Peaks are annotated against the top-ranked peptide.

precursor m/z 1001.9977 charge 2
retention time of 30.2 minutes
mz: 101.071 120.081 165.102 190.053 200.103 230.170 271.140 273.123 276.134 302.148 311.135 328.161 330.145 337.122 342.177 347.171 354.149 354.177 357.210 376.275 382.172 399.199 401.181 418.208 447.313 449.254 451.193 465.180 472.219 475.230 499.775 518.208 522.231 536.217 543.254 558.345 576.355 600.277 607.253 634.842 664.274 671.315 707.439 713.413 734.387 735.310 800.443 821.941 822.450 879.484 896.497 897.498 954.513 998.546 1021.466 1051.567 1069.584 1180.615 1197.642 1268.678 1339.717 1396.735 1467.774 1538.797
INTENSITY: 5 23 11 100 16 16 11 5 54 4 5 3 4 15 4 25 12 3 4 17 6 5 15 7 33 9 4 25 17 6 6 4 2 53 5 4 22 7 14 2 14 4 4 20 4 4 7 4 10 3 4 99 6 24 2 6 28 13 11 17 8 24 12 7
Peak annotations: 101.071 (imm Q), 120.081 (imm F), 190.053 (b_1), 200.103 (internal QA), 230.170 (cleaved tag), 271.140 (internal QAA), 273.123 (b_2-64), 276.134 (internal FQ), 328.161 (internal QAAG), 337.122 (b_2), 342.177 (internal AAQA), 347.171 (internal FQA), 376.275 (y_1), 401.181 (b_3-64), 418.208 (internal FQAA), 447.313 (y_2), 451.193 (internal PSHE), 465.180 (b_3), 472.219 (b_4-64), 518.208 (b_4-18), 522.231 (internal PSHEA), 536.217 (b_4), 543.254 (b_5-64), 558.345 (y_3-18), 576.355 (y_3), 600.277 (b_6-64), 607.253 (b_5), 634.842 (y_10(2+)), 664.274 (b_6), 671.315 (b_7-64), 713.413 (y_4), 734.387 (y_13(2+)), 735.310 (b_7), 800.443 (y_5), 879.484 (y_6-18), 897.498 (y_6), 998.546 (y_7), 1051.567 (y_8-18), 1069.584 (y_8), 1180.615 (y_9-17), 1197.642 (y_9), 1268.678 (y_10), 1339.717 (y_11), 1396.735 (y_12), 1467.774 (y_13), 1538.797 (y_14)
Assignment: [Acetyl]-M[Oxidation]FQAAGAAQATPSHEAK[TMT6plex]
Assignment confidence: 0.99
Elemental formula: C83[13C]4H136N23[15N]O28S; Calculated mass: 2001.9781 Da; Error: +1.4 ppm; Backbone bonds with an ion: 16 of 16; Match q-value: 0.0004; Taxon: Rattus norvegicus; Precursor neutral mass: 2001.981 Da; Order not fixed by the main ion series: none

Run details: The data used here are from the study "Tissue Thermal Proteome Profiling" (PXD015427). Material from Rattus norvegicus was analysed. Protease used: trypsin. The peptide ions were fragmented by HCD; the mass spectrometer was Q Exactive.